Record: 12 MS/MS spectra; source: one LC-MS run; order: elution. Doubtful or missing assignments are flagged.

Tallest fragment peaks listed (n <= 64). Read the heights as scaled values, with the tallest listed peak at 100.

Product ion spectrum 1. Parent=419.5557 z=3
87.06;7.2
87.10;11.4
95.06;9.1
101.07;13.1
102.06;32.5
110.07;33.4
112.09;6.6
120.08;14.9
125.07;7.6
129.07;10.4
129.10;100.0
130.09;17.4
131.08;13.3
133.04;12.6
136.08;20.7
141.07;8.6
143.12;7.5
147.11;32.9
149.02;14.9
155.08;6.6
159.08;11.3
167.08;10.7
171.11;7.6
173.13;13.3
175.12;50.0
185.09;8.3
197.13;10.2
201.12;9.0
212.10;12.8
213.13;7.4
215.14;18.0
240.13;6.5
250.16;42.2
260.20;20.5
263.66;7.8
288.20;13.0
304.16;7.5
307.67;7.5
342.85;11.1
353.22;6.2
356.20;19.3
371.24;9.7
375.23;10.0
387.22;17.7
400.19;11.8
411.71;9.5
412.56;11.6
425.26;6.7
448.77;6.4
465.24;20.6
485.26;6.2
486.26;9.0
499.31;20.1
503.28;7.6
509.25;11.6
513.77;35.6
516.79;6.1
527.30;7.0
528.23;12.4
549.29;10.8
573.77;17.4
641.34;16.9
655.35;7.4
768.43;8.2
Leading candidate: ASAPSLDDPARR as its M+1 isotope
Match confidence: confident
Competing matches: none close
Intensity explained: 27%
Peak assignments:
112.09 immonium R-NH3
131.08 a(2)
141.07 b(2)-H2O
159.08 b(2)
175.12 y(1)
212.10 b(3)-H2O
250.16 y(4) 2+
307.67 y(5) 2+
342.85 y(9) 3+
465.24 y(8) 2+
499.31 y(4)
513.77 y(9) 2+
528.23 int(PSLDD)
549.29 y(10) 2+

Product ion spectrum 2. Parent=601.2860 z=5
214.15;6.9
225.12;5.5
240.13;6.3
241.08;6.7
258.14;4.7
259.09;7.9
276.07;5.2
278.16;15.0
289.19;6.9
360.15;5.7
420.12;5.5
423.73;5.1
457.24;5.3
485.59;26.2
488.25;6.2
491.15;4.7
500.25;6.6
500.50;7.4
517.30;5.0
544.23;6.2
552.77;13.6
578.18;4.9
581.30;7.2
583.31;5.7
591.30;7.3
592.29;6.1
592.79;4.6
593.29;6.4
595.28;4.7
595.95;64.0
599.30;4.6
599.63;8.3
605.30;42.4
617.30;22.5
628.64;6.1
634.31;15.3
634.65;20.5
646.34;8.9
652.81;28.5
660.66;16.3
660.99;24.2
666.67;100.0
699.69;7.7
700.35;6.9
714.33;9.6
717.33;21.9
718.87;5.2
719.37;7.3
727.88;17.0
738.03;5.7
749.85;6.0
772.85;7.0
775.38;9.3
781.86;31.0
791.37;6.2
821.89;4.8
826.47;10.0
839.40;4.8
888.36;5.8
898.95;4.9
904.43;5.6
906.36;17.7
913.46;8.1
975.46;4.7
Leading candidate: VASASAGSC[+57.0215]DVPSPFN[+0.9840]HRPGSHLDSHRR
Match confidence: leaning
Competing matches: VASASAGSC[+57.0215]DVPSPFNHRPGSHLDSHRR as its M+1 isotope (doubtful)
The 1 Da shift has two readings: isotope or deamidation.
Peak assignments under the best match:
240.13 b(3)-H2O
258.14 b(3)
278.16 y(4) 2+
360.15 int(PFN[+0.9840])
420.12 int(GSC[+57.0215]D)
485.59 y(12) 3+
581.30 y(10) 2+
605.30 y(15) 3+
634.31 y(16) 3+
634.65 y(16) 3+ iso1
666.67 y(17) 3+
699.69 y(18) 3+
718.87 y(12)-H2O 2+
719.37 y(12)-NH3 2+
727.88 y(12) 2+
738.03 y(19) 3+
791.37 y(20) 3+
839.40 y(22) 3+
888.36 b(10)-H2O
898.95 y(15)-NH3 2+
906.36 b(10)

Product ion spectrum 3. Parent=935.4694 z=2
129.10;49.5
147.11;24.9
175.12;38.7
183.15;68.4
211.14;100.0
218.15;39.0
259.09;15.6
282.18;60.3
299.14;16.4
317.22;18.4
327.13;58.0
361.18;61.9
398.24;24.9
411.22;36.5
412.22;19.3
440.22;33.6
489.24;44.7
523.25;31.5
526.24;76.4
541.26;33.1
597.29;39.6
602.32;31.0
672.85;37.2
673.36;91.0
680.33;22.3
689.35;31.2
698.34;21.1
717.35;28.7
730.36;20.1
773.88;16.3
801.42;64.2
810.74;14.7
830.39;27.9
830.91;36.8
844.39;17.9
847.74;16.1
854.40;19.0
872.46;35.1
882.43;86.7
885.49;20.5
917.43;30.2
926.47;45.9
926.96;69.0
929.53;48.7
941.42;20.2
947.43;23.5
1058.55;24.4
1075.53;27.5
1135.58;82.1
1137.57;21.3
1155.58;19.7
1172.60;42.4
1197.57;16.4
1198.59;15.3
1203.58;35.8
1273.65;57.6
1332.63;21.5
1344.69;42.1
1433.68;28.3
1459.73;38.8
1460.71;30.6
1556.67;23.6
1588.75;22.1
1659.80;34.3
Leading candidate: [+26.0157]-LAAEDATNEKQALQGER
Match confidence: fairly confident
Competing matches: none close
Intensity explained: 53%
Peak assignments:
175.12 y(1)
183.15 a(2)
211.14 b(2)
282.18 b(3)
361.18 y(3)
411.22 b(4)
489.24 y(4)
597.29 b(6)
602.32 y(5)
672.85 y(12) 2+
673.36 y(6)
680.33 b(7)-H2O
698.34 b(7)
730.36 y(13) 2+
801.42 y(7)
830.39 y(15) 2+
926.47 p-H2O 2+
926.96 p-NH3 2+
929.53 y(8)
941.42 b(9)
1058.55 y(9)
1155.58 y(10)-NH3
1172.60 y(10)
1197.57 b(11)
1273.65 y(11)
1344.69 y(12)
1459.73 y(13)
1588.75 y(14)
1659.80 y(15)

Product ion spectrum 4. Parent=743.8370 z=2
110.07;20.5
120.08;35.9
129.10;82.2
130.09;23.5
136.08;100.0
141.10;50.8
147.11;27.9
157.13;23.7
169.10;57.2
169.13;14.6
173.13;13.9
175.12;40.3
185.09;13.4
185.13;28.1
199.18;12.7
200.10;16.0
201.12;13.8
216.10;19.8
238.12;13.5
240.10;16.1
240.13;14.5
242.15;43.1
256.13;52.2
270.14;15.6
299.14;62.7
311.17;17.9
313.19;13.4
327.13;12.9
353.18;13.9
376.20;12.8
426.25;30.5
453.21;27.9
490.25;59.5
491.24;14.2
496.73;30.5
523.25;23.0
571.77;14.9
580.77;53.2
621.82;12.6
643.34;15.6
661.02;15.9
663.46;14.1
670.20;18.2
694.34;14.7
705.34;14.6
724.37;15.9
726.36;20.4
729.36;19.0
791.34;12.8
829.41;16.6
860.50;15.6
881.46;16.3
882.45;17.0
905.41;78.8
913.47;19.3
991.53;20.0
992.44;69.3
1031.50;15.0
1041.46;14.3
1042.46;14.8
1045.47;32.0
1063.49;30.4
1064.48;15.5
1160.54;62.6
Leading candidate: YYPASPW[+31.9898]VDNSR
Match confidence: fairly confident
Competing matches: none close
Intensity explained: 43%
Peak assignments:
136.08 immonium Y
175.12 y(1)
238.12 int(PAS-H2O)
256.13 int(PAS)
299.14 a(2)
327.13 b(2)
353.18 int(PASP)
376.20 y(3)
453.21 y(7) 2+
496.73 y(8) 2+
523.25 y(9)-H2O 2+
571.77 y(10)-H2O 2+
580.77 y(10) 2+
791.34 y(6)-NH3
905.41 y(7)
992.44 y(8)
1045.47 y(9)-H2O
1063.49 y(9)
1160.54 y(10)

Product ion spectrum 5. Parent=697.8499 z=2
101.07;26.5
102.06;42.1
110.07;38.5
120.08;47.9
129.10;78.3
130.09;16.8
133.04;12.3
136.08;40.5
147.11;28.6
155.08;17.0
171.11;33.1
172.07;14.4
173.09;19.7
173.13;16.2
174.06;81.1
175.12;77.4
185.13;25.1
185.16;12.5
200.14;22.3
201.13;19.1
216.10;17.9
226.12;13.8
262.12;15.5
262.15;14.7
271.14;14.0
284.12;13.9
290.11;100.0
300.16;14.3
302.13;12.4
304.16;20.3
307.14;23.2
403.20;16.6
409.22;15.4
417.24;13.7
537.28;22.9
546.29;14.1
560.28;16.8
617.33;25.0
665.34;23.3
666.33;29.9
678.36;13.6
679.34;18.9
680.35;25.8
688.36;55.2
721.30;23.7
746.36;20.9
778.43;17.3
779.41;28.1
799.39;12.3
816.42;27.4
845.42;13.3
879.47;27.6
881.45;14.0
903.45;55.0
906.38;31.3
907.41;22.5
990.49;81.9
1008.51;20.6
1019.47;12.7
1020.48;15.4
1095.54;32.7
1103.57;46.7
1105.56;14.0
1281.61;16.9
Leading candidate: LGESQ[+0.9840]TLQQFSR
Match confidence: fairly confident
Competing matches: LGESQTLQ[+0.9840]QFSR (doubtful)
The fragments leave the site open.
Intensity explained: 24%
Peak assignments under the best match:
101.07 immonium Q
102.06 immonium E
120.08 immonium F
171.11 b(2)
175.12 y(1)
262.15 y(2)
300.16 b(3)
409.22 y(3)
537.28 y(4)
665.34 y(5)
879.47 y(7)
1008.51 y(8)
1095.54 y(9)
1281.61 y(11)

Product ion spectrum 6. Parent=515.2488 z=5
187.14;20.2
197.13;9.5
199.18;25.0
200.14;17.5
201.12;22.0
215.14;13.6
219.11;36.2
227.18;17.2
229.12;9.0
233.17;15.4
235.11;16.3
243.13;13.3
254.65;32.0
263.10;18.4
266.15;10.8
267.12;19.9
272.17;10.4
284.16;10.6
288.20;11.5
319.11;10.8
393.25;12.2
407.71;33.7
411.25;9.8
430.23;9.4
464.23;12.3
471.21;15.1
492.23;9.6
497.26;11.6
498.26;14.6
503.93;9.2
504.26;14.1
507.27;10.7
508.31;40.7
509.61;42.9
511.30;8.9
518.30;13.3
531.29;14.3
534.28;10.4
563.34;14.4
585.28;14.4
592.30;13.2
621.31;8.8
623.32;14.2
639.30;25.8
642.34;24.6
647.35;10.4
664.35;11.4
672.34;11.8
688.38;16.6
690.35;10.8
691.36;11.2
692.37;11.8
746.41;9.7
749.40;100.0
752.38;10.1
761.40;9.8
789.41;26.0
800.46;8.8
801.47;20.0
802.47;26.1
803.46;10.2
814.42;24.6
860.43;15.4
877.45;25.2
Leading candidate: YMFDFLDEQADKHGIHDPHVR as its M+2 isotope
Match confidence: leaning
Competing matches: none close
Peak assignments:
254.65 y(4) 2+
267.12 a(2)
411.25 y(3)
503.93 y(13) 3+
504.26 y(13) 3+ iso1
508.31 y(4)
534.28 y(9) 2+
585.28 y(15) 3+
623.32 y(5)
691.36 y(12) 2+

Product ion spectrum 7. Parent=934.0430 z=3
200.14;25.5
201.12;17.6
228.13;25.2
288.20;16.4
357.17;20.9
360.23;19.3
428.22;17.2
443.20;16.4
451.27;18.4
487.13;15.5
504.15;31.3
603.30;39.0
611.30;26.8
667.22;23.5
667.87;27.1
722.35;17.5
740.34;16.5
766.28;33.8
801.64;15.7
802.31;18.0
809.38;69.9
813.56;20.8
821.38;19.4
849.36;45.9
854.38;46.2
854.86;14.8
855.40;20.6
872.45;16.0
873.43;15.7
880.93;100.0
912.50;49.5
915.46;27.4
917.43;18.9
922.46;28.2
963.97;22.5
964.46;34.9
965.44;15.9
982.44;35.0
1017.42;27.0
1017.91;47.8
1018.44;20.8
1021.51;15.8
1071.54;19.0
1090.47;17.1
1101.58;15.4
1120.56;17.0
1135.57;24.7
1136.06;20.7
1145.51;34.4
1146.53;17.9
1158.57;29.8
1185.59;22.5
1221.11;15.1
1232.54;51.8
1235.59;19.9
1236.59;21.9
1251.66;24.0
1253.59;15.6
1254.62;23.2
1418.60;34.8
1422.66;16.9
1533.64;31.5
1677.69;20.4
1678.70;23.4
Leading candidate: C[+57.0215]NNDYVPVC[+57.0215]GSN[+0.9840]GESYQNEC[+57.0215]YLR as its M+1 isotope
Match confidence: fairly confident
Competing matches: none close
Intensity explained: 30%
Peak assignments:
288.20 y(2)
451.27 y(3)
487.13 b(4)-NH3
504.15 b(4)
611.30 y(4)
667.22 b(5)
740.34 y(5)
766.28 b(6)
802.31 y(13)-NH3 2+
854.38 y(6)
982.44 y(7)
1017.42 y(17) 2+
1145.51 y(8)
1232.54 y(9)
1418.60 y(11)
1533.64 y(12)
1677.69 y(14)
1678.70 y(14) iso1

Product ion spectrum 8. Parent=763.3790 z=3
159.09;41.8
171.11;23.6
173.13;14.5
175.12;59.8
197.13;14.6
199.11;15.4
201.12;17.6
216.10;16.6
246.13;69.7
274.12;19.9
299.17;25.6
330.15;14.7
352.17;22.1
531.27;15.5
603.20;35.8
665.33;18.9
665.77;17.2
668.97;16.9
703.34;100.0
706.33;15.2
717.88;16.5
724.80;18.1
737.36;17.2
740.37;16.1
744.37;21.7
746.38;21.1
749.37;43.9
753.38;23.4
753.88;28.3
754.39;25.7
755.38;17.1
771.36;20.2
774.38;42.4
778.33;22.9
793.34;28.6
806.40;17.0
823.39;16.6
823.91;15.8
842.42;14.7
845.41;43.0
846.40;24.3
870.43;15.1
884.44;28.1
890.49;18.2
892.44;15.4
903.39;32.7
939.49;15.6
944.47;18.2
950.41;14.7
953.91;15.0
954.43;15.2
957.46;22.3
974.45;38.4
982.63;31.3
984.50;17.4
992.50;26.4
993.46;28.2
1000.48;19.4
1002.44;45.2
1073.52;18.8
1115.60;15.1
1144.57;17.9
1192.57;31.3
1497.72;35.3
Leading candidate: GLQAQDGTVSWAVEAAPQTSDR as its M+1 isotope
Match confidence: fairly confident
Competing matches: none close
Intensity explained: 31%
Peak assignments:
159.09 immonium W
171.11 b(2)
175.12 y(1)
299.17 b(3)
352.17 y(6) 2+
703.34 y(6)
771.36 b(8)
774.38 y(7)
845.41 y(8)
870.43 b(9)
957.46 b(10)
974.45 y(9)
1073.52 y(10)
1144.57 y(11)

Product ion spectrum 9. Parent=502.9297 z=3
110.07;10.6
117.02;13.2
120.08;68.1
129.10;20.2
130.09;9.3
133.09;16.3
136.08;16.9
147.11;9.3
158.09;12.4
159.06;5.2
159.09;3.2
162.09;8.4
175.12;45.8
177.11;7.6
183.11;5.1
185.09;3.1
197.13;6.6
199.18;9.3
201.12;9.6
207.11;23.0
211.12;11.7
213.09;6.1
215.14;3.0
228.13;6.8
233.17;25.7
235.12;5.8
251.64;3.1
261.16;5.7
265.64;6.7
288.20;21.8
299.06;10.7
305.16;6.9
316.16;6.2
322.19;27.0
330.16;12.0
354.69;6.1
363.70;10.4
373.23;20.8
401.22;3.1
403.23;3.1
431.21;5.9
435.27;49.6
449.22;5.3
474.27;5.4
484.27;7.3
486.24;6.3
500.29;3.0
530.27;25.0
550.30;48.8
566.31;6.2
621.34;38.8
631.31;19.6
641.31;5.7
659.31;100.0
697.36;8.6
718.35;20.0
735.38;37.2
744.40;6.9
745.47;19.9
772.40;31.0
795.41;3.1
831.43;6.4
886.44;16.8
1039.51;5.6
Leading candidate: [+26.0157]-ARFEELNADLFR
Match confidence: leaning
Competing matches: none close
Peak assignments:
120.08 immonium F
158.09 y(1)-NH3
175.12 y(1)
228.13 int(LN)
233.17 int(LF-CO)
261.16 int(LF)
265.64 b(4) 2+
305.16 y(2)-NH3
322.19 y(2)
330.16 b(5) 2+
373.23 a(3)
435.27 y(3)
530.27 b(4)
550.30 y(4)
621.34 y(5)
641.31 b(5)-H2O
659.31 b(5)
718.35 y(6)-NH3
735.38 y(6)
744.40 a(6)
772.40 b(6)
831.43 y(7)-NH3
886.44 b(7)

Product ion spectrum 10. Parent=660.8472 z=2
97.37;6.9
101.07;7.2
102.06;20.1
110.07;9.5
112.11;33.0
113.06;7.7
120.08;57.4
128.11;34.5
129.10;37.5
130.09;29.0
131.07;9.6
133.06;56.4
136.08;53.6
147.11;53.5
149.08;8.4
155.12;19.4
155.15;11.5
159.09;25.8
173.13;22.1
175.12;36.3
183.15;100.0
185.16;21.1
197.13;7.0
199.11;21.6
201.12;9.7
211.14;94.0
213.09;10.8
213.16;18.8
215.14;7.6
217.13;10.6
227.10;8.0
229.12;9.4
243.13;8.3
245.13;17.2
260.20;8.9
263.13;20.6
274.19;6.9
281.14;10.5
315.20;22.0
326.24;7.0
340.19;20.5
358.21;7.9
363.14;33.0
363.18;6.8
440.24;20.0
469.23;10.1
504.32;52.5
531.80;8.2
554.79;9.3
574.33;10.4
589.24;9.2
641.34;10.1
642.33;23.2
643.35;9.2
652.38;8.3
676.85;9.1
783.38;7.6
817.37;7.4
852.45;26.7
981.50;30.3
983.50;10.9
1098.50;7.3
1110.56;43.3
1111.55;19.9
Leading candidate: [+26.0157]-IAEESNFPFIK
Match confidence: fairly confident
Competing matches: none close
Intensity explained: 43%
Peak assignments:
102.06 immonium E
112.11 a(1)
120.08 immonium F
129.10 y(1)-H2O
130.09 y(1)-NH3
147.11 y(1)
183.15 a(2)
211.14 b(2)
217.13 int(FP-CO)
245.13 int(FP)
260.20 y(2)
340.19 b(3)
358.21 int(PFI)
469.23 b(4)
504.32 y(4)
817.37 b(7)
981.50 y(8)

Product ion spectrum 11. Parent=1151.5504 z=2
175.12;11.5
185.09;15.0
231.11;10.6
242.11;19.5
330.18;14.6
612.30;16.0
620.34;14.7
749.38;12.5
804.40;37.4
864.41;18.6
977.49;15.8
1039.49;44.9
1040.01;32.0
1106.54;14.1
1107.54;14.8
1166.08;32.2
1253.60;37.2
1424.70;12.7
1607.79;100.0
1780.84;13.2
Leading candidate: FTVSSGDPSGLFELDESSGTLR as its M+1 isotope
Match confidence: fairly confident
Competing matches: none close
Intensity explained: 69%
Peak assignments:
175.12 y(1)
185.09 int(PS)
231.11 b(2)-H2O
242.11 int(PSG)
330.18 b(3)-H2O
620.34 y(6)
749.38 y(7)
804.40 y(15) 2+
864.41 y(8)
977.49 y(9)
1106.54 y(10)
1107.54 y(10) iso1
1253.60 y(11)
1607.79 y(15)

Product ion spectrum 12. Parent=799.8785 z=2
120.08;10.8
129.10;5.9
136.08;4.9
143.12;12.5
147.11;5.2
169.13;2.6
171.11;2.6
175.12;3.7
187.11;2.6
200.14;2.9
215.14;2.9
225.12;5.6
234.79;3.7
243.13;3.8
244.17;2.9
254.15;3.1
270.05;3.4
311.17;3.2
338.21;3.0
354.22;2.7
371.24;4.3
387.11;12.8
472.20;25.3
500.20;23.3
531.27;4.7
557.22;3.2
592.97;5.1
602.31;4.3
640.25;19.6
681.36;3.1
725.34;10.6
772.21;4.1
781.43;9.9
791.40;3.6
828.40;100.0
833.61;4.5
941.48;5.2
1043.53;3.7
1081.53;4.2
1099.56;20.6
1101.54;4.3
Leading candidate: C[+39.9949]WGIGTIPEAC[+57.0215]PVR
Match confidence: leaning
Competing matches: none close
Peak assignments:
143.12 int(GI-CO)
171.11 int(GI)
175.12 y(1)
215.14 int(TI)
354.22 y(3)-NH3
371.24 y(3)
387.11 b(3)
472.20 a(4)
500.20 b(4)
531.27 y(4)
557.22 b(5)
602.31 y(5)
640.25 b(6)-H2O
828.40 y(7)
941.48 y(8)
1099.56 y(10)

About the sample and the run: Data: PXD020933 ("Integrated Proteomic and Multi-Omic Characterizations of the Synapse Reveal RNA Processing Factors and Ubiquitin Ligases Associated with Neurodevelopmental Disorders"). The study's record names Homo sapiens and Mus musculus. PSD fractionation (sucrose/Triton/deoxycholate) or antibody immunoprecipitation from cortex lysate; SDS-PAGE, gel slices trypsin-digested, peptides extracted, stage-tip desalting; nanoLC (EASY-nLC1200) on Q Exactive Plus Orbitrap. Conditions of this sample: strain: hiPSC-derived induced neurons; material: induced neurons; time: 3 weeks; extract: postsynaptic density fraction. Proteolytic enzyme: trypsin. Ions fragmented via HCD.